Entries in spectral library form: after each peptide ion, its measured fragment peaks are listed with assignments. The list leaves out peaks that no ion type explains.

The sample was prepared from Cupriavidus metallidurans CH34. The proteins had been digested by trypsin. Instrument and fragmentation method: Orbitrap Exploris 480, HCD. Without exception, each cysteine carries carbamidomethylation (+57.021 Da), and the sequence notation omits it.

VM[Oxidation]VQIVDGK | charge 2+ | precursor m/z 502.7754
129.102	72	y(1)-H2O
130.086	23	y(1)-NH3
147.112	30	y(1)
183.113	42	b(2)-CH4SO
186.124	14	y(2)-H2O
204.134	100	y(2)
219.117	32	a(2)
247.111	83	b(2)
319.162	70	y(3)
341.219	33	internal-VQI
375.169	12	internal-M[Oxidation]VQ
410.239	14	b(4)-CH4SO
418.230	44	y(4)
470.776	14	prec-CH4SO(2+)
531.310	36	y(5)
641.362	13	y(6)-H2O
642.346	31	y(6)-NH3
659.376	37	y(6)
758.440	70	y(7)
Match probability: 0.99

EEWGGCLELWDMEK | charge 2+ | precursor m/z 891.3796
159.091	100	imm W
231.094	12	a(2)
241.082	10	b(2)-H2O
243.134	5	internal-LE
258.146	10	y(2)-H2O
259.092	19	b(2)
275.081	5	internal-GGC
276.155	7	y(2)
302.114	5	internal-WD
403.165	5	internal-CLE
407.197	15	y(3)
415.197	5	internal-LWD
427.161	5	b(3)-H2O
522.222	24	y(4)
708.302	25	y(5)
821.383	15	y(6)
950.426	12	y(7)
1063.520	9	y(8)
1280.562	7	y(10)
1337.585	19	y(11)
Match probability: 0.99

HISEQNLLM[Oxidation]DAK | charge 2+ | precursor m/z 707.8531
147.113	25	y(1)
201.123	12	y(2)-NH3
218.149	23	y(2)
223.155	100	a(2)
251.150	53	b(2)
333.178	10	y(3)
356.196	7	internal-QNL
416.215	6	y(4)-CH4SO
480.215	13	y(4)
593.299	9	y(5)
689.341	9	y(6)-NH3
699.351	8	prec-NH3(2+)
822.406	14	b(7)
1164.556	26	y(10)
Match probability: 0.99

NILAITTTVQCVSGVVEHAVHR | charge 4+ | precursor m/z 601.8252
171.113	37	internal-AV
175.119	43	y(1)
183.113	13	internal-TV-H2O
185.129	21	internal-LA
200.139	100	a(2)
201.123	16	internal-TV
215.139	9	internal-IT
228.134	68	b(2)
310.174	10	y(5)(2+)
312.178	18	y(2)
341.219	23	b(3)
411.247	11	y(3)
412.255	19	b(4)
482.284	14	y(4)
502.277	15	y(9)(2+)
545.793	33	y(10)(2+)
595.331	10	y(11)(2+)
619.342	31	y(5)
675.338	23	y(12)(2+)
730.370	12	y(6)-H2O
730.862	16	y(13)-NH3(2+)
731.358	33	y(6)-NH3
739.370	9	y(13)(2+)
748.384	29	y(6)
847.454	31	y(7)
940.482	10	y(17)(2+)
946.530	9	y(8)
1003.536	20	y(9)
1090.581	42	y(10)
1349.673	10	y(12)
Match probability: 0.99